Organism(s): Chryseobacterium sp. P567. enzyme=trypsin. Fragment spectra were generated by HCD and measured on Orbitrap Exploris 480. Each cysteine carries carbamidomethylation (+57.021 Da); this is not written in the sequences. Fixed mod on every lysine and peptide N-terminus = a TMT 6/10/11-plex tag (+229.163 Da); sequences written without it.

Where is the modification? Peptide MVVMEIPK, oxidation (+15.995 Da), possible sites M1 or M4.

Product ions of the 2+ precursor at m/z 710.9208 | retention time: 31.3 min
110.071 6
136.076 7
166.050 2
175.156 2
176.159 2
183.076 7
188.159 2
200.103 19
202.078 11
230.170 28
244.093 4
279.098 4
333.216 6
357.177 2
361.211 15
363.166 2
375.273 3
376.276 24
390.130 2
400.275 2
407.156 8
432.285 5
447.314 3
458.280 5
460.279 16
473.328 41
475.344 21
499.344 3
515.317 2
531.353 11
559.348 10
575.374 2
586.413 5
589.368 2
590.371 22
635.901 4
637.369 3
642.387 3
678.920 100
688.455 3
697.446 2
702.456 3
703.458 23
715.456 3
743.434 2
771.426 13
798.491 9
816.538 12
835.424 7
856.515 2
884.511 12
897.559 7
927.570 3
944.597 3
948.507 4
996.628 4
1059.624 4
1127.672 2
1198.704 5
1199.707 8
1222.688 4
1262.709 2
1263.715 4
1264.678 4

Site = M4; peptide = MVVM(+15.99)EIPK. A fit to b1 at 361.211, b2 at 460.279 and b3 at 559.348 is obtained with M4 and not with M1.

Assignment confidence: firm, 99%
Annotation: 376.276: y1, 473.328: y2, 586.413: y3, 715.456: y4, 361.211: b1, 460.279: b2, 559.348: b3, 835.424: b5, 948.507: b6, 697.446: y4-H2O, 798.491: y5-CH4SO, 897.559: y6-CH4SO, 996.628: y7-CH4SO, 642.387: b4-CH4SO, 771.426: b5-CH4SO, 884.511: b6-CH4SO, 333.216: a1, 432.285: a2, 531.353: a3, 678.920: parent-CH4SO²⁺, 230.170: intact tag